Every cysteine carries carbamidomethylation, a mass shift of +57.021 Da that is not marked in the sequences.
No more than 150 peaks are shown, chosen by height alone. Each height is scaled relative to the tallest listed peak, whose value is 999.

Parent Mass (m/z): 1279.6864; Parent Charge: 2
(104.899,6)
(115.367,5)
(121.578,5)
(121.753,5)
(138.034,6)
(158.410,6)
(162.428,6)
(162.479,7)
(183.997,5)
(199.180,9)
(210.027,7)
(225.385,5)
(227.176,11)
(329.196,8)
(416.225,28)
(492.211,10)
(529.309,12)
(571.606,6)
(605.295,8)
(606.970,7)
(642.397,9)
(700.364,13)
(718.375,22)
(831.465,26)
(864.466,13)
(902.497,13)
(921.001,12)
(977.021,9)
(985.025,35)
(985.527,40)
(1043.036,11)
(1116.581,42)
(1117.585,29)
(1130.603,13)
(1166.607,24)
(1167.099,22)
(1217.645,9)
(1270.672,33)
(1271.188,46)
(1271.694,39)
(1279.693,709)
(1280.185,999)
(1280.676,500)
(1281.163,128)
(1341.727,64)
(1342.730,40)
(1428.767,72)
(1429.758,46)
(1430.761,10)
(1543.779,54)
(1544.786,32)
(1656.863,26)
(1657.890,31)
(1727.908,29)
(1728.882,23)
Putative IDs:
1. ILTFDQLALDSPKGCGTVLLSGPR: confident, 99%
PTMs: only the fixed ones | Precursor error: +0.3 ppm | Species: Homo sapiens | Precursor neutral mass: 2557.358 Da | Order not shown by the fragments: T3-D5, P12-K13, G14-V18, G22-R24
Peak annotations:
ion	m/z
a2	199.18
b2	227.18
y3	329.20
y4	416.23
internal TFDQ	492.21
y5	529.31
y6	642.40
b6-H2O	700.36
b6	718.38
b7	831.47
y17++	864.47
b8	902.50
y18++	921.00
y19++	985.03
y19++ isotope	985.53
y11	1116.58
y11 isotope	1117.59
b10	1130.60
y22++	1166.61
y22++ isotope	1167.10
b11	1217.65
prec-H2O++	1270.67
prec++	1279.69
prec++ isotope	1280.19
prec++ 2nd isotope	1280.68
y13	1341.73
y13 isotope	1342.73
y14	1428.77
y14 isotope	1429.76
y14 2nd isotope	1430.76
y15	1543.78
y15 isotope	1544.79
y16	1656.86
y17	1727.91

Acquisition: The biological source of the sample is Homo sapiens. Recorded for this sample: material: UPS1 protein standard spike-in; dose: 600 fmol UPS1; method: Q Exactive shotgun LC-MS/MS. The digesting enzyme was trypsin. Fragmentation mode: HCD.